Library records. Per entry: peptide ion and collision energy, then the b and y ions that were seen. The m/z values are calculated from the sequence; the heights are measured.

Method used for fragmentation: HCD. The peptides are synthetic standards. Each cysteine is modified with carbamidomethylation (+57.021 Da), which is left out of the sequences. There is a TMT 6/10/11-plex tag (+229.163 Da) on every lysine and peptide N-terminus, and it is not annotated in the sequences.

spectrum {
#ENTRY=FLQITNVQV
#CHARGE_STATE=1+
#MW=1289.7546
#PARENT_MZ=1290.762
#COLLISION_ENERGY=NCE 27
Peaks
• 1045.624:100 = b7
• 731.465:62 = b4
• 946.556:58 = b6
• 618.381:50 = b3
• 1173.683:43 = b8
• 832.513:40 = b5
• 490.323:17 = b2
• 377.239:10 = b1
• 246.145:2 = y2
• 801.446:2 = y7
• 914.531:2 = y8
• 560.304:1 = y5
}

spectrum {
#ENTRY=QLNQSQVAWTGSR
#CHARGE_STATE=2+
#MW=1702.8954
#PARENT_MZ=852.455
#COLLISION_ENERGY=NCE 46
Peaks
• 358.229:100 = b1
• 585.356:39 = b3
• 471.313:38 = b2
• 175.119:36 = y1
• 928.505:35 = b6
• 800.446:31 = b5
• 713.414:30 = b4
• 319.172:16 = y3
• 677.337:15 = y6
• 606.299:14 = y5
• 420.220:13 = y4
• 776.405:11 = y7
• 1027.573:10 = b7
• 991.496:8 = y9
• 1233.597:8 = y11
• 262.151:6 = y2
• 1098.610:6 = b8
}

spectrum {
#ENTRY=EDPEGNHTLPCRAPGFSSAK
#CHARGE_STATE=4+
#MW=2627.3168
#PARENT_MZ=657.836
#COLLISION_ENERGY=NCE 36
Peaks
• 703.874:100 = y11++
• 474.240:63 = b2
• 810.940:47 = y13++
• 760.416:44 = y12++
• 871.399:36 = b6
• 504.733:16 = b7++
• 555.257:16 = b8++
• 621.377:11 = y4
• 700.335:11 = b4
• 922.520:11 = y7
• 376.276:10 = y1
• 719.035:10 = y18+++
• 447.313:9 = y2
• 534.345:9 = y3
• 757.357:9 = b5
• 825.467:5 = y6
• 879.470:5 = y14++
• 359.213:4 = b1
• 571.292:4 = b3
• 993.557:4 = y8
• 461.763:3 = y7++
• 586.649:3 = y14+++
• 611.799:3 = b9++
• 655.348:3 = y10++
• 545.930:2 = b12+++
• 575.333:2 = y9++
• 643.670:2 = y16+++
• 768.445:2 = y5
• 818.391:2 = b12++
• 965.002:2 = y16++
• 930.947:1 = b15++
• 1004.481:1 = b16++
}

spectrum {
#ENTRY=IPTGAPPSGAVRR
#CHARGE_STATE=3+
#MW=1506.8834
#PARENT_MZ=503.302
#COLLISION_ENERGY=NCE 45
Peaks
• 343.254:100 = b1
• 175.119:58 = y1
• 598.376:49 = b4
• 371.720:26 = y7++
• 669.413:22 = b5
• 742.432:18 = y7
• 420.246:16 = y8++
• 541.355:9 = b3
• 645.379:8 = y6
• 558.347:5 = y5
• 839.485:5 = y8
• 583.325:4 = y12++
• 323.193:3 = y6++
• 331.220:2 = y2
• 534.799:2 = y11++
• 967.543:2 = y10
• 440.307:1 = b2
• 501.326:1 = y4
• 1068.591:1 = y11
}

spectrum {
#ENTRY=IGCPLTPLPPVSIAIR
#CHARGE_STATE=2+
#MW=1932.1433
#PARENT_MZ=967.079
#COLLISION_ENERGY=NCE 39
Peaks
• 1062.667:100 = y10
• 560.306:95 = b3
• 1373.851:70 = y13
• 852.530:60 = y8
• 343.254:53 = b1
• 871.491:53 = b6
• 1081.628:46 = b8
• 400.276:39 = b2
• 770.443:37 = b5
• 175.119:35 = y1
• 1163.715:24 = y11
• 1590.904:23 = y15
• 755.477:10 = y7
• 359.240:8 = y3
• 657.359:8 = b4
• 426.769:7 = y8++
• 1276.799:7 = y12
• 288.203:6 = y2
• 472.324:6 = y4
• 1533.882:6 = y14
• 965.614:5 = y9
}

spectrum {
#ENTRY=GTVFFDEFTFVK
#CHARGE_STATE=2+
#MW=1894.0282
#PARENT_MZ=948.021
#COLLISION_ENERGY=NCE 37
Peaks
• 376.276:100 = y1
• 896.472:88 = b6
• 487.308:74 = b3
• 388.239:65 = b2
• 634.376:62 = b4
• 1025.514:46 = b7
• 475.344:44 = y2
• 622.413:37 = y3
• 999.571:32 = y6
• 723.460:31 = y4
• 781.445:24 = b5
• 870.529:23 = y5
• 1172.583:23 = b8
• 287.192:21 = b1
• 1273.630:19 = b9
• 1114.598:18 = y7
• 1261.667:17 = y8
• 1408.735:17 = y9
• 1420.699:12 = b10
• 1519.767:10 = b11
• 1507.803:4 = y10
• 1608.851:2 = y11
}

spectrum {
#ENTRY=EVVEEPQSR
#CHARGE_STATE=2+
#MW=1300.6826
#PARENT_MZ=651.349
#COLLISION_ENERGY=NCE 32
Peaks
• 815.435:100 = b5
• 487.262:80 = y4
• 686.392:49 = b4
• 359.213:29 = b1
• 616.305:29 = y5
• 943.484:29 = y8
• 458.281:23 = b2
• 844.416:23 = y7
• 557.350:21 = b3
• 175.119:13 = y1
• 745.348:13 = y6
• 1040.546:10 = b7
• 1127.578:8 = b8
• 262.151:4 = y2
• 912.488:2 = b6
}

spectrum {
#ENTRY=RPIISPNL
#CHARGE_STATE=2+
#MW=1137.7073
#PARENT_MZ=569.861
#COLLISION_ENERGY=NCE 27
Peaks
• 504.314:100 = b7++
• 343.198:67 = y3
• 796.524:35 = b5
• 398.766:25 = b5++
• 430.230:25 = y4
• 709.492:19 = b4
• 386.271:16 = b1
• 355.250:14 = b4++
• 447.292:11 = b6++
• 246.145:9 = y2
• 753.451:9 = y7
• 596.408:6 = b3
• 1007.620:5 = b7
• 132.102:4 = y1
}

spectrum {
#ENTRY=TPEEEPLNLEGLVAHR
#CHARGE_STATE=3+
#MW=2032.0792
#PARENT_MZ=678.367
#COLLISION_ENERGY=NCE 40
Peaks
• 815.398:100 = b5
• 686.356:51 = b4
• 652.389:47 = y6
• 331.218:39 = b1
• 781.432:35 = y7
• 557.313:31 = b3
• 175.119:28 = y1
• 1008.559:21 = y9
• 383.215:15 = y3
• 894.516:15 = y8
• 482.283:14 = y4
• 312.178:8 = y2
• 1025.535:6 = b7
• 1139.578:6 = b8
• 595.367:5 = y5
• 912.451:4 = b6
• 1121.643:4 = y10
• 1218.695:3 = y11
}

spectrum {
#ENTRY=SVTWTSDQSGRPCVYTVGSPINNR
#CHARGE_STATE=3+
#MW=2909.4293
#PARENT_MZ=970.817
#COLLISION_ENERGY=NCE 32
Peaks
• 952.973:100 = y17++
• 1006.504:49 = b7
• 717.862:41 = b11++
• 317.202:27 = b1
• 416.271:23 = b2
• 517.318:19 = b3
• 175.119:17 = y1
• 757.395:15 = y7
• 957.511:15 = y9
• 1149.555:15 = b19++
• 1198.081:15 = b20++
• 703.398:14 = b4
• 613.342:13 = y5
• 1104.527:13 = y20++
• 1476.726:13 = y13
• 804.445:12 = b5
• 1120.575:12 = y10
• 1248.090:12 = y22++
• 1379.674:11 = y12
• 1027.994:10 = b16++
• 1197.566:10 = y21++
• 856.464:9 = y8
• 1297.624:9 = y23++
• 977.470:8 = b15++
• 1054.003:8 = y19++
• 845.428:6 = y15++
• 1077.528:6 = b17++
• 1368.666:6 = b23++
• 738.867:5 = y13++
• 1106.039:5 = b18++
• 1221.595:5 = b9
• 1254.623:5 = b21++
• 289.162:4 = y2
• 700.374:4 = y6
• 891.477:4 = b6
• 895.938:4 = b14++
• 1134.563:4 = b8
• 888.944:3 = y16++
• 403.205:2 = y3
}

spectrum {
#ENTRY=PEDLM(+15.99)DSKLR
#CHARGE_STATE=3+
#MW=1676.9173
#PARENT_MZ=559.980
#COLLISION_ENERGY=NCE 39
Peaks
• 366.750:100 = y4++
• 571.292:65 = b3
• 175.119:42 = y1
• 554.323:19 = y7++
• 684.377:15 = b4
• 456.266:10 = b2
• 424.264:7 = y5++
• 323.234:5 = y3++
• 695.868:4 = b8++
• 732.493:4 = y4
• 288.203:3 = y2
• 752.410:3 = b9++
• 611.837:2 = y8++
• 847.520:2 = y5
• 946.439:2 = b6
• 676.358:1 = y9++
}

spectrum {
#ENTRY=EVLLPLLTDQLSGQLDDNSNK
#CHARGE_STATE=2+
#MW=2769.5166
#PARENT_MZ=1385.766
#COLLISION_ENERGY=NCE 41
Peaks
• 571.365:100 = b3
• 458.281:98 = b2
• 359.213:82 = b1
• 684.449:35 = b4
• 691.394:17 = y4
• 376.276:13 = y1
• 577.351:9 = y3
• 806.421:8 = y5
• 490.319:7 = y2
• 921.448:5 = y6
• 1034.532:3 = y7
• 1306.644:3 = y10
• 781.502:2 = b5
• 894.586:2 = b6
• 1219.612:2 = y9
• 1007.670:1 = b7
}

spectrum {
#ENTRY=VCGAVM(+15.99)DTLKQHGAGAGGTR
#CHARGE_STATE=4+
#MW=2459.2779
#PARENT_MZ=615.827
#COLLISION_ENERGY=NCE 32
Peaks
• 646.327:100 = y8
• 617.328:55 = b4
• 494.949:50 = y13+++
• 716.396:45 = b5
• 634.855:41 = y11++
• 392.196:36 = y9++
• 799.434:32 = y14++
• 839.457:32 = b11++
• 589.305:27 = y7
• 605.660:27 = b12+++
• 624.667:27 = b13+++
• 518.268:25 = y6
• 648.346:23 = b14+++
• 691.397:23 = y12++
• 872.952:20 = y15++
• 783.386:18 = y9
• 546.291:16 = b3
• 582.304:16 = y15+++
• 741.921:16 = y13++
• 775.428:16 = b10++
• 175.119:9 = y1
• 978.459:9 = b7
• 329.239:7 = b1
• 390.210:7 = y4
• 461.267:7 = y12+++
• 489.269:7 = b2
• 711.356:7 = y19+++
• 762.729:7 = b19+++
• 911.444:7 = y10
• 423.572:5 = y11+++
• 456.226:5 = y10++
• 533.292:5 = y14+++
• 667.353:5 = b15+++
• 691.032:5 = b16+++
• 1079.506:5 = b8
}